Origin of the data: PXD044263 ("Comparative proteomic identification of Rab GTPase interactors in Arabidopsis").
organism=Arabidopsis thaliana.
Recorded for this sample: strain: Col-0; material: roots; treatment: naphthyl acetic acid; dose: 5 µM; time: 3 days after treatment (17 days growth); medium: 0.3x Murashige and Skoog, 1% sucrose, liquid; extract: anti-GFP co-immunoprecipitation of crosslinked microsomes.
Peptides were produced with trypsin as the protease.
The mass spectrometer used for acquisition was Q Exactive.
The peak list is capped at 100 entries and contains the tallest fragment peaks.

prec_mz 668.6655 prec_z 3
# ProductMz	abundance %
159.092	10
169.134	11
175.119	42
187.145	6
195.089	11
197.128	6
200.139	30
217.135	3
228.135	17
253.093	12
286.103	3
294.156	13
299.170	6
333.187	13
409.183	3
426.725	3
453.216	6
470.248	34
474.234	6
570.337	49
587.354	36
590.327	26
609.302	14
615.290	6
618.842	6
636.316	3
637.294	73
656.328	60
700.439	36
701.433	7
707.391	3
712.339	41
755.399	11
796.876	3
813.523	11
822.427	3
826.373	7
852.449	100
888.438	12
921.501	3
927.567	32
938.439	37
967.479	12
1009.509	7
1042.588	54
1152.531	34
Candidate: TRDTYPFGVDPVWHGTR, probability 99%
Modified residues: none
Monoisotopic mass: 2002.9650 Da
Cleavages seen: 10 of 16
Observed mass: 2002.975 Da
Residues the ladder does not order: T1-T4, P6-G8, G15-T16
Marked peaks:
159.092	W immonium
169.134	internal-PV-CO
175.119	y(1)
195.089	internal-HG
197.128	internal-PV
333.187	y(3)
426.725	y(7) 2+
453.216	y(4)-NH3
470.248	y(4)
474.234	b(4)
609.302	a(5)
637.294	b(5)
656.328	y(5)
755.399	y(6)
852.449	y(7)
938.439	b(8)
967.479	y(8)
1152.531	b(10)
Probably co-isolated: VGHDNLIGEIIR, 2+, precursor 668.38. Ions: b(3) 294.156, b(4) 409.183, y(5) 587.354, b(6) 636.316, y(6) 700.439, y(7) 813.523, y(8) 927.567, y(9) 1042.588